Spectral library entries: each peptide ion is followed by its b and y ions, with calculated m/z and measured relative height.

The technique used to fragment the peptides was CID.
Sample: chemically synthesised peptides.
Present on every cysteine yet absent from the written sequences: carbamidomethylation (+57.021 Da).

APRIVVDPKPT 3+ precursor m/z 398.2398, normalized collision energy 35
169.097, 10 <b2>
217.118, 50 <y2>
219.645, 10 <b4^2>
221.637, 130 <y4^2>
269.179, 170 <b5^2>
279.150, 160 <y5^2>
318.713, 380 <b6^2>
328.684, 150 <y6^2>
345.213, 20 <y3>
376.227, 999 <b7^2>
378.219, 10 <y7^2>
424.753, 30 <b8^2>
438.282, 70 <b4>
442.266, 739 <y4>
488.801, 10 <b9^2>
512.811, 30 <y9^2>
537.351, 450 <b5>
557.293, 430 <y5>
561.338, 60 <y10^2>
636.419, 90 <b6>
656.361, 140 <y6>
751.446, 50 <b7>

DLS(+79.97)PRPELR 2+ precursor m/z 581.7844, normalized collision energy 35
175.119, 20 <y1>
288.203, 549 <y2>
335.703, 10 <y5^2>
384.230, 979 <y6^2>
396.117, 10 <b3>
467.729, 140 <y7^2>
493.169, 10 <b4>
514.298, 300 <y4>
524.271, 999 <y8^2>
649.271, 180 <b5>
767.452, 20 <y6>
875.366, 150 <b7>
988.450, 20 <b8>

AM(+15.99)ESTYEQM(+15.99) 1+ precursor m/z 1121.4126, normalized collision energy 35
348.122, 30 <b3>
423.154, 100 <y3>
435.154, 40 <b4>
536.202, 40 <b5>
586.218, 300 <y4>
687.265, 210 <y5>
699.265, 260 <b6>
774.297, 270 <y6>
828.308, 480 <b7>
903.340, 340 <y7>
956.367, 999 <b8>
1050.375, 50 <y8>

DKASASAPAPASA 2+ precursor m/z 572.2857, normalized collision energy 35
177.087, 50 <y2>
244.129, 10 <b2>
315.166, 20 <b3>
345.177, 549 <y4>
402.198, 50 <b4>
416.214, 40 <y5>
448.727, 40 <b10^2>
473.235, 150 <b5>
484.246, 120 <b11^2>
513.267, 679 <y6>
514.772, 150 <y12^2>
527.762, 999 <b12^2>
560.267, 200 <b6>
584.304, 210 <y7>
631.305, 619 <b7>
671.336, 160 <y8>
728.357, 40 <b8>
742.373, 60 <y9>
799.394, 959 <b9>
829.405, 40 <y10>
900.442, 70 <y11>
967.484, 280 <b11>

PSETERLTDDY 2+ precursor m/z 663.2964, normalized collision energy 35
297.108, 80 <y2>
314.135, 30 <b3>
391.688, 20 <y6^2>
412.135, 40 <y3>
415.182, 30 <b4>
456.209, 20 <y7^2>
457.733, 60 <b8^2>
506.733, 70 <y8^2>
513.183, 70 <y4>
515.246, 320 <b9^2>
544.225, 10 <b5>
571.254, 80 <y9^2>
572.759, 999 <b10^2>
614.770, 250 <y10^2>
626.267, 140 <y5>
700.326, 90 <b6>
782.368, 60 <y6>
813.410, 90 <b7>
911.411, 70 <y7>
914.458, 140 <b8>
1012.458, 130 <y8>
1029.485, 40 <b9>
1141.501, 110 <y9>
1144.512, 20 <b10>
1228.533, 60 <y10>

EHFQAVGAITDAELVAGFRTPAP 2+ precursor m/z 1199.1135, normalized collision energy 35
385.208, 99 <y4>
541.309, 176 <y5>
579.319, 33 <y11^2>
613.273, 154 <b5>
672.351, 55 <y13^2>
712.341, 406 <b6>
745.399, 428 <y7>
769.363, 99 <b7>
816.436, 999 <y8>
826.918, 44 <b16^2>
840.400, 329 <b8>
915.505, 461 <y9>
928.963, 55 <b18^2>
953.484, 626 <b9>
1028.589, 505 <y10>
1054.532, 55 <b10>
1057.537, 99 <b20^2>
1066.063, 44 <y21^2>
1134.592, 198 <y22^2>
1141.582, 187 <b22^2>
1157.631, 241 <y11>
1169.559, 220 <b11>
1228.668, 241 <y12>
1240.596, 66 <b12>
1369.638, 110 <b13>
1444.743, 746 <y14>
1482.722, 187 <b14>
1557.827, 241 <y15>
1581.791, 505 <b15>
1628.864, 176 <y16>
1652.828, 351 <b16>
1685.886, 296 <y17>
1709.849, 88 <b17>
1784.954, 296 <y18>
1855.991, 241 <y19>
1856.918, 132 <b18>

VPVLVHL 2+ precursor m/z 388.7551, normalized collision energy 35
197.128, 70 <b2>
269.161, 10 <y2>
290.694, 20 <y5^2>
296.197, 20 <b3>
323.208, 70 <b6^2>
339.221, 999 <y6^2>
368.229, 30 <y3>
409.281, 10 <b4>
481.313, 50 <y4>
580.382, 180 <y5>
645.408, 20 <b6>
677.434, 90 <y6>

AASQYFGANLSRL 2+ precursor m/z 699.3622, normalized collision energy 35
230.114, 20 <b3>
288.203, 170 <y2>
358.172, 50 <b4>
375.235, 360 <y3>
439.248, 30 <y8^2>
488.319, 200 <y4>
521.235, 310 <b5>
584.809, 100 <y10^2>
602.362, 440 <y5>
628.325, 450 <y11^2>
633.815, 519 <b12^2>
663.844, 80 <y12^2>
668.304, 519 <b6>
673.399, 250 <y6>
725.325, 60 <b7>
730.421, 949 <y7>
796.362, 140 <b8>
877.489, 999 <y8>
910.405, 90 <b9>
1023.489, 280 <b10>
1040.552, 509 <y9>
1110.521, 130 <b11>
1168.611, 30 <y10>
1255.643, 40 <y11>

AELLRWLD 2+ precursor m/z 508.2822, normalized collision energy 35
201.087, 150 <b2>
247.129, 40 <y2>
314.171, 110 <b3>
385.221, 60 <b6^2>
408.242, 200 <y6^2>
433.208, 150 <y3>
441.763, 999 <b7^2>
472.764, 30 <y7^2>
583.356, 120 <b5>
589.309, 180 <y4>
702.393, 240 <y5>
769.436, 180 <b6>
815.477, 350 <y6>
882.520, 190 <b7>

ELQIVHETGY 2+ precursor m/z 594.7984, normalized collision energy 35
182.081, 300 <y1>
239.103, 559 <y2>
243.134, 130 <b2>
340.150, 110 <y3>
353.164, 839 <y6^2>
371.193, 170 <b3>
425.227, 10 <b7^2>
469.193, 80 <y4>
473.735, 300 <y8^2>
475.751, 40 <b8^2>
484.277, 230 <b4>
504.261, 280 <b9^2>
530.277, 20 <y9^2>
583.345, 210 <b5>
606.252, 919 <y5>
705.320, 999 <y6>
720.404, 100 <b6>
818.404, 649 <y7>
849.446, 70 <b7>
946.463, 310 <y8>
950.494, 390 <b8>
1007.516, 380 <b9>

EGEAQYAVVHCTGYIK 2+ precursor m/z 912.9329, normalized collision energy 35
480.282, 235 <y4>
515.210, 29 <b5>
574.300, 29 <y10^2>
581.329, 88 <y5>
673.296, 29 <b12^2>
678.273, 59 <b6>
741.360, 411 <y6>
749.310, 147 <b7>
755.380, 176 <y13^2>
783.338, 88 <b14^2>
819.901, 88 <y14^2>
839.880, 59 <b15^2>
848.378, 382 <b8>
878.419, 999 <y7>
947.447, 147 <b9>
977.487, 764 <y8>
1076.556, 470 <y9>
1084.506, 118 <b10>
1147.593, 529 <y10>
1244.536, 118 <b11>
1310.656, 470 <y11>
1438.715, 59 <y12>
1565.669, 59 <b14>
1678.753, 118 <b15>

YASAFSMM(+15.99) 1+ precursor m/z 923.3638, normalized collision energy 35
297.094, 70 <y2>
322.140, 10 <b3>
384.126, 230 <y3>
393.177, 30 <b4>
531.194, 320 <y4>
540.245, 190 <b5>
602.231, 130 <y5>
627.277, 170 <b6>
689.263, 280 <y6>
758.318, 999 <b7>
760.300, 20 <y7>